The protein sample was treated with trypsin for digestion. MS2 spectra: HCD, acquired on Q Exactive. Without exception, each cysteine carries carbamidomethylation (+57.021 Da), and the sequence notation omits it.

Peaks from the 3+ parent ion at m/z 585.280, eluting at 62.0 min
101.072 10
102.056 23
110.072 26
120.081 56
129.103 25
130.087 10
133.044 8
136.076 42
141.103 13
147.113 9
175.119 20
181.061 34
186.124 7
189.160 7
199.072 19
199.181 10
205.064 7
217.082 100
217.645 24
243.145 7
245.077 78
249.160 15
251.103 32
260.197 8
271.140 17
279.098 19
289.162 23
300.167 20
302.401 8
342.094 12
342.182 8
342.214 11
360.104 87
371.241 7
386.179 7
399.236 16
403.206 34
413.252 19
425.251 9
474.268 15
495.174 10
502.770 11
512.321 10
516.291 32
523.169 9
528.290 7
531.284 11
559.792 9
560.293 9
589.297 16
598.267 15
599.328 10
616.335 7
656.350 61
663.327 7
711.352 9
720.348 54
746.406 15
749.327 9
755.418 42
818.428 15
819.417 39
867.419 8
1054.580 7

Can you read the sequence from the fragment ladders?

Given a precursor m/z of 585.280 and a charge of 3+, the neutral mass equals 1752.818 Da.

y ions, from the C-terminus, starting at water plus a proton (19.018):
y1 175.119: +156.101 = R
y ion 289.162: +114.043 = maybe N, or G + G
y ion 403.206: +114.044 = N
y ion 516.291: +113.085 = L/I
y ion 663.327: +147.036 = M(+15.99)
y ion 720.348: +57.021 = G
y ion 819.417: +99.069 = V
From the last y ion to the intact peptide (MH+): 934.41 = a gap of unknown composition

The b ladder begins at 1.007 (a proton) and is read from the N-terminus:
b2 245.077: +244.070 = maybe D + E, or M(+15.99) + P; order not shown
b3 360.104: +115.027 = D
b4 523.169: +163.065 = Y

Given the precursor mass, the b ion at 523.169 and the y ion at 819.417 break bonds that are 412.25 apart: a gap of unknown composition

These steps get as far as [244.070 Da]DY[412.25 Da]VGM[+15.9949]LN[114.043 Da]R, leaving the gaps open. Leu and Ile weigh the same, so both are written L.

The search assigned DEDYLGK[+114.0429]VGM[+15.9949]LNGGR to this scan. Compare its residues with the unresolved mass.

The gap of 244.070 is DE, calculated 244.070.
The gap of 412.25 is LGK[+114.0429], calculated 412.243.
The gap of 114.043 is GG, calculated 114.043.
The peptide's calculated mass is 1752.810 Da.

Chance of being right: 0.99
Identified fragments: y1 175.119, y3 289.162, y4 403.206, y5 516.291, y6 663.327, y7 720.348, y8 819.417, y9^2+ 531.284, y10^2+ 559.792, y11^2+ 616.335, b2 245.077, b3 360.104, b4 523.169, y4-NH3 386.179, y6-CH4SO 599.328, y7-CH4SO 656.350, y8-CH4SO 755.418, y10-CH4SO 1054.580, b3-H2O 342.094, a2 217.082, a4 495.174, internal GM[+15.9949] 205.064, internal DY-CO 251.103, internal DY 279.098, internal GK[+114.0429] 300.167, internal K[+114.0429]V 342.214, internal GK[+114.0429]V 399.236, internal LGK[+114.0429] 413.252, internal LGK[+114.0429]V 512.321, E immonium 102.056, Y immonium 136.076, y10^2+ M+1 560.293